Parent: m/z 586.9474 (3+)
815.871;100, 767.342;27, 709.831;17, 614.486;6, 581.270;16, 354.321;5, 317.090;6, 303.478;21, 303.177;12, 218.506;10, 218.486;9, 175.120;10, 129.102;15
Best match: KPDENLSEEEREQR
Chance of being right: 90%
Not ruled out: n/a
Modifications: none; Elemental formula: C70H115N23O30; Matched intensity: 72%; Bond coverage: 5 of 13; Protein match: Hsp90 co-chaperone Cdc37 (Cdc37, Q24276); Position in protein: 130-143
Fragment assignments: 815.871 y(13)++, 767.342 y(12)++, 709.831 y(11)++, 581.270 p-NH3+++, 303.177 y(2), 175.120 y(1)

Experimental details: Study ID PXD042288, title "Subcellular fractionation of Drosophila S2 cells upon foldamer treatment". The sample material stems from Drosophila melanogaster. Protein cleavage by trypsin. Run on Q Exactive HF, fragmented with HCD.